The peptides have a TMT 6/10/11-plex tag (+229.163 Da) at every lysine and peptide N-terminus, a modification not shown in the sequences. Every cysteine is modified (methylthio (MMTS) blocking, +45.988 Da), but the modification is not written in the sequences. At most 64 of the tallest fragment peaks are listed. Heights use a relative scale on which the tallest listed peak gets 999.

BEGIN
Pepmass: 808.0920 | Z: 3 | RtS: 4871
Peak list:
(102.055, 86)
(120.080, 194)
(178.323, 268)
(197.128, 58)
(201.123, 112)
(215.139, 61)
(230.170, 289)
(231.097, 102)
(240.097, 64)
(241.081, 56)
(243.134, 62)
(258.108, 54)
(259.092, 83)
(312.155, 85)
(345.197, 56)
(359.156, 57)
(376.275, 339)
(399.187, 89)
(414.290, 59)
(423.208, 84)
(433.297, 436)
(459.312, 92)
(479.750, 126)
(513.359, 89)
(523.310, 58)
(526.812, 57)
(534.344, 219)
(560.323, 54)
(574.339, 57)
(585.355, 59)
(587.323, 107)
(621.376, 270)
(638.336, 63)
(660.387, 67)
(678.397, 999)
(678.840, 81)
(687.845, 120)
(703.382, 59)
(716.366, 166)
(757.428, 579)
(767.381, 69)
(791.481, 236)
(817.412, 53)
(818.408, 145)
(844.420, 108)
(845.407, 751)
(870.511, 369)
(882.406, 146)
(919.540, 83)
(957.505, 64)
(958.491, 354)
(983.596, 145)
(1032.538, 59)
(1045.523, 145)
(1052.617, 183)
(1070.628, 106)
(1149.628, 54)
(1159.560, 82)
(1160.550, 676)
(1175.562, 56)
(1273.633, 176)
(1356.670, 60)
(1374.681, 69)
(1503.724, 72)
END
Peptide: ALVEDIISLEEVDEDM[Oxidation]K
Estimated probability: 99%
Mods: oxidation on M16; Chemical formula: C99[13C]8H178N20[15N]2O38S; Theoretical neutral mass: 2421.2602 Da; Intensity explained: 29%; Protein: Ribosome-recycling factor, mitochondrial (Mrrf, Q9D6S7); Taxon: Mus musculus
Annotation: 102.06 is Imm-E; 230.17 is whole tag; 376.28 is y1; 414.29 is b2; 459.31 is y2-CH4SO; 513.36 is b3; 523.31 is y2; 574.34 is y3-CH4SO; 638.34 is y3; 703.38 is y4-CH4SO; 757.43 is b5; 767.38 is y4; 818.41 is y5-CH4SO; 870.51 is b6; 882.41 is y5; 983.60 is b7; 1052.62 is b8-H2O; 1070.63 is b8; 1175.56 is y8-CH4SO

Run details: The sample originates from Mus musculus. Sample details: strain: C57BL/6J; material: quadriceps muscle; extract: TiO2 phosphopeptide enrichment (acetyl-lysine flow-through); sex: female; mixed groups: young, aged, aged + Corylin, pooled reference. Proteins were subjected to digestion with trypsin. Spectra from Orbitrap Fusion Lumos.